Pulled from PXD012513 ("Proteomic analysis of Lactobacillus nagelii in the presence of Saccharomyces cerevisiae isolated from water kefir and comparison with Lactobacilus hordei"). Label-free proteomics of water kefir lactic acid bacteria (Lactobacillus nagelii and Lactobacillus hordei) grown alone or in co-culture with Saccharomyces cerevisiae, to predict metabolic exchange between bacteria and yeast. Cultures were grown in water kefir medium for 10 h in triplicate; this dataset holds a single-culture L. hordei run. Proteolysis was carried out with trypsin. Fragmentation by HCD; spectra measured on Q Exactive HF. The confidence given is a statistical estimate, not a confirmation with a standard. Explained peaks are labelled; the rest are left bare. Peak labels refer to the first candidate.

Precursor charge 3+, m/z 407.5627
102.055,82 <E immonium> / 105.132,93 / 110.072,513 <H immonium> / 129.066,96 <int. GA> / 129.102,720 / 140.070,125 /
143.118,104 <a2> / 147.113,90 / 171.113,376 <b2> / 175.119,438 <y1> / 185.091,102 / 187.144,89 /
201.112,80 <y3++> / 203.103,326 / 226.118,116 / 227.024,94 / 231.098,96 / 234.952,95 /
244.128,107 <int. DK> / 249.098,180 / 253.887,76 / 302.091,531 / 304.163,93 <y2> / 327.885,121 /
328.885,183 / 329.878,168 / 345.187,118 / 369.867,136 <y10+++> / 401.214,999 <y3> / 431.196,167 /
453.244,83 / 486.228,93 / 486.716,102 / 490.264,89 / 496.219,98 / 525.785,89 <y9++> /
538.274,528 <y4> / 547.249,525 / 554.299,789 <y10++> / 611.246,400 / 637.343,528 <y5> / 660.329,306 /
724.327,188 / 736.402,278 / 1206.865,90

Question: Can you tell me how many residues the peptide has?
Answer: 11 residues long.

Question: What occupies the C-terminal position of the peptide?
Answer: R, arginine.

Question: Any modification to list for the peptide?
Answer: No modifications to list.

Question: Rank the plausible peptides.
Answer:
1. LGADKVVHPER (high)